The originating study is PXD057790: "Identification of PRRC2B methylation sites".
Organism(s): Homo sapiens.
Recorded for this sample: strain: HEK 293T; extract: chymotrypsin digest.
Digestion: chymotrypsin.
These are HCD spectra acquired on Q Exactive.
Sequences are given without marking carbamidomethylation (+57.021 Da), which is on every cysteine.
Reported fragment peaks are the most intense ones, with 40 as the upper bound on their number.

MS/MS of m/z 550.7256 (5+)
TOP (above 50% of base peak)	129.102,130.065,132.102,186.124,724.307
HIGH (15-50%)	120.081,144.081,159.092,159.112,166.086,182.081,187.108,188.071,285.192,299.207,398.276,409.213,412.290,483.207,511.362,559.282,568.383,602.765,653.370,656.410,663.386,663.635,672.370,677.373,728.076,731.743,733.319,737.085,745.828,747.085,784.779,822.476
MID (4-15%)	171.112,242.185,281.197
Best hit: VGKILGPQGNTIKRLQEETGAKISVL
Match probability: 0.60
Observed mass: 2748.592 Da
Annotated peaks:
129.102: a2
132.102: y1
285.192: b3
299.207: int. GKI
398.276: b4
412.290: int. GKIL
511.362: b5
568.383: b6
728.076: y20^3+
747.085: y21^3+
784.779: y22^3+
822.476: y23^3+